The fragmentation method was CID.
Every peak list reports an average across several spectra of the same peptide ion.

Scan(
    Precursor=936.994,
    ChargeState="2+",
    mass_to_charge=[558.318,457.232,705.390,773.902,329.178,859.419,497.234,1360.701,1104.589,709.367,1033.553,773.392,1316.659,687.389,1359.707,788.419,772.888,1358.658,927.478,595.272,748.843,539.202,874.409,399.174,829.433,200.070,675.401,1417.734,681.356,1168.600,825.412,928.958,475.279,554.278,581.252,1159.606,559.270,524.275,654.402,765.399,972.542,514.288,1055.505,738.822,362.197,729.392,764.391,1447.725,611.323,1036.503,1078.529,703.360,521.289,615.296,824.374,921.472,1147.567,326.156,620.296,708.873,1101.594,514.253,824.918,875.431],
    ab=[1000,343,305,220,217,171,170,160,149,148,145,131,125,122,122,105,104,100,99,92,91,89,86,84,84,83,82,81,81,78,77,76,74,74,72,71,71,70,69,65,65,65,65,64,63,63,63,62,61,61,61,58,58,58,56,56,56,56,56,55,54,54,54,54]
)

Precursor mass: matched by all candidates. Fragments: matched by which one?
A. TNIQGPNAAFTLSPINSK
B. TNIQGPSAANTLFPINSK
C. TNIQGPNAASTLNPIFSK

The answer is B. Count the b and y ions that match: 9 for A, 14 for B and 11 for C.

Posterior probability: 0.99
Fragment matches: 558.318: y5, 705.390: y6, 1033.553: y9, 1104.589: y10, 1359.707: y13, 708.873: y14++, 772.888: y15++, 829.433: y16++, 329.178: b3, 457.232: b4, 514.253: b5, 611.323: b6, 1055.505: b11, 1168.600: b12, 687.389: y6-H2O, 764.391: y15-NH3++, 497.234: b5-NH3, 362.197: internal-TLF, 773.392: y15++ isotope, 773.902: y15++ 2nd isotope, 1360.701: y13 isotope